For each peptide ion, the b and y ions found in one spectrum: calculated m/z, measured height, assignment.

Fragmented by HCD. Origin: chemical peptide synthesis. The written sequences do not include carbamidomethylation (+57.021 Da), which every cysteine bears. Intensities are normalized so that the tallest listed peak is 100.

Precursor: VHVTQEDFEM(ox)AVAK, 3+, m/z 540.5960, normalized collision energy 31
mz 147.113 intens 100 <y1>
mz 218.150 intens 26 <y2>
mz 237.135 intens 55 <b2>
mz 268.149 intens 5 <y5++>
mz 317.218 intens 13 <y3>
mz 336.203 intens 38 <b3>
mz 347.680 intens 1 <b6++>
mz 388.255 intens 20 <y4>
mz 406.205 intens 1 <y7++>
mz 437.251 intens 24 <b4>
mz 535.291 intens 33 <y5>
mz 543.249 intens 7 <b9++>
mz 592.269 intens 3 <y10++>
mz 616.766 intens 4 <b10++>
mz 664.333 intens 43 <y6>
mz 694.352 intens 7 <b6>
mz 737.338 intens 1 <b13++>
mz 809.379 intens 38 <b7>
mz 811.402 intens 28 <y7>
mz 926.429 intens 10 <y8>
mz 956.447 intens 2 <b8>
mz 1055.471 intens 5 <y9>

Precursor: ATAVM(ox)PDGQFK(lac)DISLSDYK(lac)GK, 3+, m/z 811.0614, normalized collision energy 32
mz 147.113 intens 9 <y1>
mz 173.092 intens 8 <b2>
mz 204.134 intens 32 <y2>
mz 244.129 intens 22 <b3>
mz 284.160 intens 1 <y4++>
mz 343.198 intens 26 <b4>
mz 404.250 intens 38 <y3>
mz 441.732 intens 2 <y7++>
mz 485.248 intens 2 <y8++>
mz 490.233 intens 38 <b5>
mz 541.790 intens 1 <y9++>
mz 567.314 intens 33 <y4>
mz 587.286 intens 2 <b6>
mz 682.341 intens 28 <y5>
mz 702.313 intens 2 <b7>
mz 759.334 intens 6 <b8>
mz 769.373 intens 94 <y6>
mz 775.364 intens 2 <b14++>
mz 882.457 intens 41 <y7>
mz 887.393 intens 19 <b9>
mz 969.489 intens 100 <y8>
mz 971.476 intens 21 <y16++>
mz 1014.467 intens 1 <b18++>
mz 1034.461 intens 20 <b10>
mz 1044.993 intens 2 <y17++>
mz 1082.573 intens 22 <y9>
mz 1094.528 intens 1 <y18++>
mz 1197.600 intens 47 <y10>
mz 1234.577 intens 2 <b11>
mz 1349.604 intens 7 <b12>
mz 1397.716 intens 4 <y11>
mz 1544.784 intens 2 <y12>

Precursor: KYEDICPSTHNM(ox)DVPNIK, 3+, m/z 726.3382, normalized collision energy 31
mz 147.113 intens 76 <y1>
mz 260.197 intens 23 <y2>
mz 292.166 intens 23 <b2>
mz 343.198 intens 2 <y6++>
mz 374.240 intens 11 <y3>
mz 416.715 intens 1 <y7++>
mz 421.208 intens 16 <b3>
mz 471.293 intens 100 <y4>
mz 536.235 intens 21 <b4>
mz 542.266 intens 17 <y9++>
mz 570.361 intens 31 <y5>
mz 616.274 intens 1 <b10++>
mz 636.306 intens 5 <y11++>
mz 649.319 intens 21 <b5>
mz 684.832 intens 36 <y12++>
mz 804.327 intens 4 <b13++>
mz 809.350 intens 1 <b6>
mz 832.423 intens 7 <y7>
mz 853.861 intens 1 <b14++>
mz 878.903 intens 3 <y15++>
mz 906.403 intens 6 <b7>
mz 946.466 intens 9 <y8>
mz 1024.956 intens 3 <y17++>
mz 1083.525 intens 10 <y9>
mz 1184.573 intens 3 <y10>
mz 1271.605 intens 3 <y11>
mz 1368.658 intens 14 <y12>